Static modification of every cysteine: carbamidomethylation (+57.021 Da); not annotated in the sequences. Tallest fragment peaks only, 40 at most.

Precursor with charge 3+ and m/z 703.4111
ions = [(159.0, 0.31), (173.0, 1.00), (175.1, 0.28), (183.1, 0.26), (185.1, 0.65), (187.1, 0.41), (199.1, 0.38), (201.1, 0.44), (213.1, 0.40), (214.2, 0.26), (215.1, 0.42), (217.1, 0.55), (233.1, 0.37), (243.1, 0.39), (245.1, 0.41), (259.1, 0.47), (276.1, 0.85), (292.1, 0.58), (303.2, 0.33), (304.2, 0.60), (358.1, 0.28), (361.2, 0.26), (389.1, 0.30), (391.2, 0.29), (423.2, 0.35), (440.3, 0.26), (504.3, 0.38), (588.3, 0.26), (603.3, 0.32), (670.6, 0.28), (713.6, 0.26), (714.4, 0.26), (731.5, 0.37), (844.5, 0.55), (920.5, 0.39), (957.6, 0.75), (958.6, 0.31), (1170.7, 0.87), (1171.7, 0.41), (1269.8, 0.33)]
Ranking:
1) TAMLFQFVNVLLQVLVHK[Label:13C(6)15N(2)]	almost certain
PTMs: a heavy SILAC label on K18
Theoretical neutral mass: 2107.2107 Da
Share of listed intensity explained: 49%
Bond coverage: 11 of 17
From protein: Exportin-6 (XPO6, Q96QU8)
Position in protein: 1020-1037
Taxon: Homo sapiens
Measured neutral mass: 2107.211 Da
Peak identities:
292.1	y2
391.2	y3
504.3	y4
603.3	y5
731.5	y6
844.5	y7
957.6	y8
1170.7	y10
1269.8	y11
173.0	b2
304.2	b3
713.6	y6-18
920.5	b8-18
276.1	a3
958.6	y8+i
1171.7	y10+i

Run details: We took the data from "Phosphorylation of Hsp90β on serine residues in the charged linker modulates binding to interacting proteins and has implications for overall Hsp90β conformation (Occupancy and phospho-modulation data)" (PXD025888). Origin (species): Homo sapiens. Note that the instrument was Orbitrap Fusion. MS2 resolution: low (0.5 m/z tolerance).